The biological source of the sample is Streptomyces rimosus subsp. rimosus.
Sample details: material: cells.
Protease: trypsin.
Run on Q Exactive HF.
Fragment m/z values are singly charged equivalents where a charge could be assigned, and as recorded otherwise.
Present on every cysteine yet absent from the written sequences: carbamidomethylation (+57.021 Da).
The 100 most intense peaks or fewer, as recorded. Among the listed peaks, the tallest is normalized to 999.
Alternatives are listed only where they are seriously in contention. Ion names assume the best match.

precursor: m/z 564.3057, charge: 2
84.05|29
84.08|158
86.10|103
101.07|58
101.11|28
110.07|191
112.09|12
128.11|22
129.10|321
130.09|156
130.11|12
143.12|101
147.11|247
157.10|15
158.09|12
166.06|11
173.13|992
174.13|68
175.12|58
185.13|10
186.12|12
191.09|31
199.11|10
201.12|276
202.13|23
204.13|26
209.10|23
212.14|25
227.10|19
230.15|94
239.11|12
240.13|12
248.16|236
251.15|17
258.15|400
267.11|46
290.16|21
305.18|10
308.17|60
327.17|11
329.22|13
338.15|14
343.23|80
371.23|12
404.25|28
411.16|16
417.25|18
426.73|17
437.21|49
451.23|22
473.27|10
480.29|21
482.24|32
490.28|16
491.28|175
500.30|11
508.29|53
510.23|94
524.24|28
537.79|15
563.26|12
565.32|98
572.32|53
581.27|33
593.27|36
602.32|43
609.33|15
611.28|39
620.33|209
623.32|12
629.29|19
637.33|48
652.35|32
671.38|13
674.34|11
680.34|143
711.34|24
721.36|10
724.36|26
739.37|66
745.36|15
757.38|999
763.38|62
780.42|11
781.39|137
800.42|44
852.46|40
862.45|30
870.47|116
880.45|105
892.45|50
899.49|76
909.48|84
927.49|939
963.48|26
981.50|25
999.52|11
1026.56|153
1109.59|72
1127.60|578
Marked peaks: 757.38 is y7, 173.13 is a2, 927.49 is y9, 1127.60 is precursor, 258.15 is b3, 129.10 is y1-18, 201.12 is b2, 147.11 is y1, 248.16 is y2, 620.33 is y6, 110.07 is H immonium, 491.28 is y5, 84.08 is K-17 immonium, 130.09 is y1-17, 1026.56 is y10, 781.39 is b8, 870.47 is y8, 880.45 is b9, 86.10 is L/I immonium, 230.15 is a3, 909.48 is y9-18, 343.23 is a4, 174.13 is a2 13C, 739.37 is y7-18, 763.38 is b8-18, 308.17 is GIH internal, 508.29 is b5, 437.21 is GIHE internal, 637.33 is b6, 267.11 is HE internal, 602.32 is y6-18, 852.46 is y8-18, 862.45 is b9-18, 84.05 is E-18 immonium, 404.25 is y4, 101.11 is K immonium, 724.36 is b7, 981.50 is b10, 202.13 is b2 13C, 480.29 is a5, 251.15 is IH internal, 426.73 is y8-18^2, 490.28 is b5-18, 411.16 is HESG internal, 157.10 is VG internal, 609.33 is a6, 329.22 is y3-18, 371.23 is b4, 130.11 is y1-18 13C, 240.13 is b3-18, 239.11 is HE-28 internal, 473.27 is y5-18
Proposed sequence: TVGIHESGVTK - confident
Molecular formula: C48H82N14O17 | Error: -1.2 ppm | Cleavages seen: 10 of 10 | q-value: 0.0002 | Measured neutral mass: 1126.597 Da | Stretches of unproven order: none